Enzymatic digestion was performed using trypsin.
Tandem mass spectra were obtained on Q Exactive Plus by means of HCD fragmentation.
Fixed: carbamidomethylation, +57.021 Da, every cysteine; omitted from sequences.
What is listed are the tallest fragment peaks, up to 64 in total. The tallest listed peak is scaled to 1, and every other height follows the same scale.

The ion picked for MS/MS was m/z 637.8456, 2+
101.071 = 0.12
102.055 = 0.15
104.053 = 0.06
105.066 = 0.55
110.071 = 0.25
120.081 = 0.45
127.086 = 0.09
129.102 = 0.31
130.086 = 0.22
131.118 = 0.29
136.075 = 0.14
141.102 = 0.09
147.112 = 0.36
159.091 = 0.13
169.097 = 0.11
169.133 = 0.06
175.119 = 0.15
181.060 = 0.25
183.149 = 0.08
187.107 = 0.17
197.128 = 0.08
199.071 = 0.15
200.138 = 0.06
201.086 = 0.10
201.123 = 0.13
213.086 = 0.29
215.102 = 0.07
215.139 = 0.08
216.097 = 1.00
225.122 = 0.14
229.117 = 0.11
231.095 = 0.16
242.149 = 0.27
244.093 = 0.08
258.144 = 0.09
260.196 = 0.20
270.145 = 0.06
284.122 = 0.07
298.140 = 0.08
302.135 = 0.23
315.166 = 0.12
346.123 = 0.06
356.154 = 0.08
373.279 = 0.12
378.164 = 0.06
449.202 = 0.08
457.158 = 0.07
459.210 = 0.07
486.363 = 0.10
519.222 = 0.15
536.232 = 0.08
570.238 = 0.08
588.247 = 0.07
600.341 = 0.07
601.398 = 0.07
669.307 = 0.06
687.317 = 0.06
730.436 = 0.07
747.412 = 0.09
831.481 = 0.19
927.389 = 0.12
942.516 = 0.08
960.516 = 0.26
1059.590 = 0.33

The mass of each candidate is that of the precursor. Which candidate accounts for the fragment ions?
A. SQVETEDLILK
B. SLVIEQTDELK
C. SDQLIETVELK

It is A, SQVETEDLILK. Totals of matched b and y ions: 10 for A, 3 for B and 3 for C.

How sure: 0.99
Peak assignments: 216.097 -> b2+, 147.112 -> y1+, 1059.590 -> y9+, 129.102 -> y1-H2O+, 960.516 -> y8+, 130.086 -> y1-NH3+, 260.196 -> y2+, 831.481 -> y7+, 199.071 -> b2-NH3+, 102.055 -> immonium E, 101.071 -> immonium Q, 315.166 -> b3+, 373.279 -> y3+, 486.363 -> y4+, 298.140 -> b3-NH3+, 942.516 -> y8-H2O+, 459.210 -> int VETE, 730.436 -> y6+, 346.123 -> int TED